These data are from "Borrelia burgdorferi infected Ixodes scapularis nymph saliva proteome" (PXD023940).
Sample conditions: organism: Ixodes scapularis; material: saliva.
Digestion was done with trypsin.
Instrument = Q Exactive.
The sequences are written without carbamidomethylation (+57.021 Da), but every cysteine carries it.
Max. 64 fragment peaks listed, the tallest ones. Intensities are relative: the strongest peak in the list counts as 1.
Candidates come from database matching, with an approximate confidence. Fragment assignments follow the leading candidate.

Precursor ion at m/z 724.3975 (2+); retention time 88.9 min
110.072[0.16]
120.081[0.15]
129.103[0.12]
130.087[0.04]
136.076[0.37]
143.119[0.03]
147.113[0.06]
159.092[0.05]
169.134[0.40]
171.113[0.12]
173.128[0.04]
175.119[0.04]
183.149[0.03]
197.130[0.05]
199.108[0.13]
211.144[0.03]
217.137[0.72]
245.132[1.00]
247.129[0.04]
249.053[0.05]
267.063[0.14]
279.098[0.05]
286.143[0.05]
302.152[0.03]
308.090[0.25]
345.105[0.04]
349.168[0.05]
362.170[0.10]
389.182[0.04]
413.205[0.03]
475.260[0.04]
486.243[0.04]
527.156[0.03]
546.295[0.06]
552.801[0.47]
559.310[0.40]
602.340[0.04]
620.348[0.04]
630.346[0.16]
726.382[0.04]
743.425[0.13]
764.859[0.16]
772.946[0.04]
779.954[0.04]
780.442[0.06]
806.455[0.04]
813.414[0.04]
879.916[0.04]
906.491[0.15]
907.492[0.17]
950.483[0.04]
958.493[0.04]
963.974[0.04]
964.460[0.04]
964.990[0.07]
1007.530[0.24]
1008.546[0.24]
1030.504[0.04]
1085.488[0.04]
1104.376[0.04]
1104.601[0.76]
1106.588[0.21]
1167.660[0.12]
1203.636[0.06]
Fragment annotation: y1-H2O (129.103), y1-NH3 (130.087), immonium Y (136.076), y1 (147.113), int. VP-CO (169.134), int. PT-CO (171.113), int. PL-CO (183.149), int. VP (197.130), int. PT (199.108), int. PL (211.144), a2 (217.137), b2 (245.132), y3 (349.168), int. PTY (362.170), int. PLSD (413.205), int. PTYLA (546.295), y10²⁺ (552.801), y5 (559.310), y11²⁺ (602.340), y6 (630.346), y7 (743.425), y8 (906.491), y8 iso1 (907.492), y9 (1007.530), y10 (1104.601)
Peptide call: LMVPTYLAPLSDK
Posterior probability: 99%
PTMs: none
Molecular formula: C67H110N14O19S
Calculated monoisotopic mass: 1446.7792 Da
Error: +0.8 ppm
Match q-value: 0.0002